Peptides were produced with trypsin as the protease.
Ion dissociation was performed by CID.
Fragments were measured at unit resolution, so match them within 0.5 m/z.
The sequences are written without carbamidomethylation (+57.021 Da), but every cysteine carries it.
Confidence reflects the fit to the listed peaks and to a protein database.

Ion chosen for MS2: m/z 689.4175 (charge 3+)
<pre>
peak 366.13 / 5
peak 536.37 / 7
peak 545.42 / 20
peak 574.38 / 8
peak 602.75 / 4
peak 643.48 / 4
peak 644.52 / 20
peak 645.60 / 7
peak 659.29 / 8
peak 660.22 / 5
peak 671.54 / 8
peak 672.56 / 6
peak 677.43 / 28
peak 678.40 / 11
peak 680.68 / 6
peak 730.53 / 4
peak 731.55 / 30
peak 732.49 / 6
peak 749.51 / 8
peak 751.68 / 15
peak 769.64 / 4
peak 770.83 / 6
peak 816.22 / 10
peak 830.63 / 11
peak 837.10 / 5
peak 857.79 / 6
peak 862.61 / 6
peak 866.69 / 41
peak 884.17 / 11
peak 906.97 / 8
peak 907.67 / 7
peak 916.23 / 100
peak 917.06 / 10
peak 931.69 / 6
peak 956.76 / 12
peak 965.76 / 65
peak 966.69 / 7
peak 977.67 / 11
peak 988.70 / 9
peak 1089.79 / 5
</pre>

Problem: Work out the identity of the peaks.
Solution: 644.52 is y5; 731.55 is y6; 830.63 is y7; 931.69 is y8; 988.70 is y9; 1089.79 is y10; 545.42 is y10^2; 816.22 is y15^2; 866.69 is y16^2; 916.23 is y17^2; 965.76 is y18^2; 749.51 is b7; 862.61 is b8; 977.67 is b9; 536.37 is y10-18^2; 956.76 is y18-18^2; 659.29 is y12^2 or b13-18^2; 751.68 is y14^2 or b15-18^2; 645.60 is y5+i

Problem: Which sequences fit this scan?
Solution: K[+8.0142]VVTELALDTGTVSPLLK[+8.0142]R[+10.0083], probability 99%